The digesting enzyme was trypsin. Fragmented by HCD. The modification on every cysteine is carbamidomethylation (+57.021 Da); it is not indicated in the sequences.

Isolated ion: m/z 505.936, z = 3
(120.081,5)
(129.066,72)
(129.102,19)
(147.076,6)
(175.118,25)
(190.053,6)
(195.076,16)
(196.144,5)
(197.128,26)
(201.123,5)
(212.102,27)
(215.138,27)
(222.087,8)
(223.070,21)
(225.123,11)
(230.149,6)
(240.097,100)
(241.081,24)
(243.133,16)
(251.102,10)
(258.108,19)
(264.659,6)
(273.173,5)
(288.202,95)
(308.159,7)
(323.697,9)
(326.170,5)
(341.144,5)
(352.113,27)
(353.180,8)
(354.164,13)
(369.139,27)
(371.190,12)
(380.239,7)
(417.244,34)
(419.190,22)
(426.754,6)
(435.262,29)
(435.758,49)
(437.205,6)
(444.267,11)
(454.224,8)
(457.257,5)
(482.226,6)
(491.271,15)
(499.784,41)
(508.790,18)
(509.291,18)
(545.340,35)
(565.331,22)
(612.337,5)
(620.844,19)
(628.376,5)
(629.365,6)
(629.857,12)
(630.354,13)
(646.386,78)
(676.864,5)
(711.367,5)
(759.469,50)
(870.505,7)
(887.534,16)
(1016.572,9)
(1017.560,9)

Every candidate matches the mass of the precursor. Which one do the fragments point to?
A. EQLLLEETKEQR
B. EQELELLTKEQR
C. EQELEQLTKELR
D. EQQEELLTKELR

Result: C, EQELEQLTKELR.

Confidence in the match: confident
Ions assigned: 175.12 y1; 197.13 int. LT-H2O; 215.14 int. LT; 225.12 int. EL-H2O; 230.15 int. TK; 240.10 b2-H2O; 241.08 b2-NH3; 243.13 int. EL; 258.11 b2; 264.66 y4-NH3 2+; 273.17 y4 2+; 288.20 y2; 323.70 y5 2+; 353.18 int. QEL-H2O; 369.14 b3-H2O; 371.19 int. QEL; 380.24 y6 2+; 417.24 y3; 435.26 y7-H2O 2+; 435.76 y7-NH3 2+; 444.27 y7 2+; 482.23 b4-H2O; 499.78 y8-H2O 2+; 508.79 y8 2+; 509.29 y8 2+ isotope; 545.34 y4; 565.33 y9 2+; 620.84 y10-H2O 2+; 628.38 y5-H2O; 629.37 y5-NH3; 629.86 y10 2+; 630.35 y10 2+ isotope; 646.39 y5; 759.47 y6; 870.51 y7-NH3; 887.53 y7; 1016.57 y8